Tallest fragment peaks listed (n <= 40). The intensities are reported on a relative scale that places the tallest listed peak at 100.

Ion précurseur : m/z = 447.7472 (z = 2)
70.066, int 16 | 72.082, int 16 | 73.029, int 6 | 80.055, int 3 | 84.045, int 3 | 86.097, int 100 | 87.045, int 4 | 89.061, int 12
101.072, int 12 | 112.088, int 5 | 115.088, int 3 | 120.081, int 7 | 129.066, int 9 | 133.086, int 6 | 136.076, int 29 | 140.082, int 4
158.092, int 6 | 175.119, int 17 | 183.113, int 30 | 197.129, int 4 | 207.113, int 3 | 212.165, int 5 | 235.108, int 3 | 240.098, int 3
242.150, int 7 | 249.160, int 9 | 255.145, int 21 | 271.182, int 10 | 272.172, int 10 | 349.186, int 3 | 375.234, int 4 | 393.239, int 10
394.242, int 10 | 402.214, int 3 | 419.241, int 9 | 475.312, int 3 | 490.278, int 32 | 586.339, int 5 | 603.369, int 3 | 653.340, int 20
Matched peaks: 70.066: P immonium, 86.097: L/I immonium, 101.072: a(2), 112.088: R-NH3 immonium, 120.081: F immonium, 129.066: b(2), 136.076: Y immonium, 158.092: y(1)-NH3, 175.119: y(1), 207.113: internal YA-CO, 235.108: internal YA, 242.150: b(3), 255.145: y(2)-NH3, 272.172: y(2), 402.214: y(3)-NH3, 419.241: y(3), 490.278: y(4), 653.340: y(5)
Peptide: GALYAFPR
Certainty: firm, 99%
Mass error: +4.4 ppm

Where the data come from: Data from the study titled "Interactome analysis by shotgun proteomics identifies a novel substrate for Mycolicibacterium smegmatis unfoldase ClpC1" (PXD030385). The sample was taken from Mycolicibacterium smegmatis MC2 155. Proteins were digested with trypsin. The data come from Q Exactive.